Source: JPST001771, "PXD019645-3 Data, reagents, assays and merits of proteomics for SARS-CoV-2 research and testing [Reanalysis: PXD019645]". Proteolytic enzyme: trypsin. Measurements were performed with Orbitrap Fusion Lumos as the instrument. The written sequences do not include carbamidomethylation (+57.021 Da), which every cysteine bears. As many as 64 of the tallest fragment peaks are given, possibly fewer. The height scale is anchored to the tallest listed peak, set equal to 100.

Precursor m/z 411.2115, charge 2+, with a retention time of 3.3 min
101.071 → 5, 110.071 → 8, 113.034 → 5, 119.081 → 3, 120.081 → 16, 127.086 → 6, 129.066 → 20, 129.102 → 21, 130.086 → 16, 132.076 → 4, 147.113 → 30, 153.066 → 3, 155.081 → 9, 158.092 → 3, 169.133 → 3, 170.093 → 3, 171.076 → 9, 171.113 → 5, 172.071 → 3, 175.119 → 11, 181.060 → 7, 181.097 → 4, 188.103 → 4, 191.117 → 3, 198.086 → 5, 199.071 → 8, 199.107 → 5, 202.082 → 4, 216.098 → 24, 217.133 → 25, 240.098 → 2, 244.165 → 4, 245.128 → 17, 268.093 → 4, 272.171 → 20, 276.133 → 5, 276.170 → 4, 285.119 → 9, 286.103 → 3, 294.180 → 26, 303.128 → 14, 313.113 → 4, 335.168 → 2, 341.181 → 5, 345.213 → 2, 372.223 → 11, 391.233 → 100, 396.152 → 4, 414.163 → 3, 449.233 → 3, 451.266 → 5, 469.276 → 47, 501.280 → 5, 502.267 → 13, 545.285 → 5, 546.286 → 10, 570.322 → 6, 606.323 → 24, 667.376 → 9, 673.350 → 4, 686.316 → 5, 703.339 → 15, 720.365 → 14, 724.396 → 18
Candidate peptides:
  TNSQPFK 0.99
Modified residues: none
Elemental formula: C36H56N10O12
Theoretical neutral mass: 820.4079 Da
Precursor error: +0.6 ppm
Share of listed intensity explained: 58%
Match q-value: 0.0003
Stretches of unproven order: none
Fragment ions: 147.11 = y1, 294.18 = y2, 391.23 = y3, 606.32 = y5, 720.37 = y6, 216.10 = b2, 303.13 = b3, 129.10 = y1-H2O, 130.09 = y1-NH3, 276.17 = y2-H2O, 501.28 = y4-H2O, 502.27 = y4-NH3, 703.34 = y6-NH3, 198.09 = b2-H2O, 199.07 = b2-NH3, 285.12 = b3-H2O, 286.10 = b3-NH3, 414.16 = b4-NH3, 188.10 = a2, 202.08 = internal NS, 217.13 = internal PF-CO, 245.13 = internal PF, 101.07 = imm. Q, 120.08 = imm. F